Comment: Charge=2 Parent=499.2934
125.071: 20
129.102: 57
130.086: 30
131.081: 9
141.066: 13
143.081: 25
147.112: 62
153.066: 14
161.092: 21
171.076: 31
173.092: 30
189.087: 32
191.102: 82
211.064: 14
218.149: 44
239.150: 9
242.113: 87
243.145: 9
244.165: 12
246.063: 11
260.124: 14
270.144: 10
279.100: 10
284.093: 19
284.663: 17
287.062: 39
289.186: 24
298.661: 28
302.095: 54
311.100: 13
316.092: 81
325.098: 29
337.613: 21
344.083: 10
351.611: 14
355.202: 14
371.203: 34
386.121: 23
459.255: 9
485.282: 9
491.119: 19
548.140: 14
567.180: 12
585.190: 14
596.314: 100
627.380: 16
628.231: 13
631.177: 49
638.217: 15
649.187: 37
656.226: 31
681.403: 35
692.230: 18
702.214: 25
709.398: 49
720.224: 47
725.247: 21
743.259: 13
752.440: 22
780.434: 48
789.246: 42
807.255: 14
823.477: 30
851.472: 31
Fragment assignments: 147.112 is y1 +K, 218.149 is y2 +A, 289.186 is y3 +A, 627.380 is y6 +PQI, 371.203 is b3 +VRD, 596.314 is b5 +PQ, 298.661 is b5^2, 709.398 is b6 +I, 355.202 is b6^2, 780.434 is b7 +A, 851.472 is b8 +A, 129.102 is y1-H2O, 130.086 is y1-NH3, 239.150 is b2-NH3, 681.403 is a6, 752.440 is a7, 823.477 is a8
Matches:
- VRDPQIAAK (0.99)
Molecular formula: C43H76N14O13; Precursor error: +0.6 ppm; Cleavages seen: 5 of 8; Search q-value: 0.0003

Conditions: Organism of origin: Marchantia polymorpha. The protease here was trypsin. The measurements used Orbitrap Exploris 480 as the mass spectrometer and HCD for fragmentation.